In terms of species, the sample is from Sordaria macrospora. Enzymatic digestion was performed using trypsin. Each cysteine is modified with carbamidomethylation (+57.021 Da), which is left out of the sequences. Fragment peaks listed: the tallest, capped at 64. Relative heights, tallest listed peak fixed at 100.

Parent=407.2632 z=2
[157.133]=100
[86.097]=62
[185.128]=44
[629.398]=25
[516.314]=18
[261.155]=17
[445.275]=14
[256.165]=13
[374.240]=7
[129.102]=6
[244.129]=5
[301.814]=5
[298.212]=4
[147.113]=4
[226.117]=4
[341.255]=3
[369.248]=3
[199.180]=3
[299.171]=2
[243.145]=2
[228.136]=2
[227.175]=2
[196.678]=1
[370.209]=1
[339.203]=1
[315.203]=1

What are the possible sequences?
AILAALNK
Probability correct: 0.99

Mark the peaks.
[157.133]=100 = a_2
[86.097]=62 = immonium L/I
[185.128]=44 = b_2
[629.398]=25 = y_6
[516.314]=18 = y_5
[261.155]=17 = y_2
[445.275]=14 = y_4
[256.165]=13 = internal LAA
[374.240]=7 = y_3
[129.102]=6 = y_1-H2O
[244.129]=5 = y_2-NH3
[301.814]=5 = none
[298.212]=4 = b_3
[147.113]=4 = y_1
[226.117]=4 = none
[341.255]=3 = a_4
[369.248]=3 = b_4
[199.180]=3 = internal IL-CO
[299.171]=2 = internal ALN
[243.145]=2 = y_2-H2O
[228.136]=2 = internal LN
[227.175]=2 = internal IL
[196.678]=1 = none
[370.209]=1 = internal AALN
[339.203]=1 = none
[315.203]=1 = y_6^2

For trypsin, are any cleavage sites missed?
No.

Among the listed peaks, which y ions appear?
y1, y2, y3, y4, y5 and y6.

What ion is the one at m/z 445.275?
m/z 445.275, ion y_4, the last 4 residues (ALNK), charge 1+.

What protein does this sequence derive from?
Thioredoxin domain-containing protein (SMACR_04684, A0A8S8ZNI7), residues 135 to 142.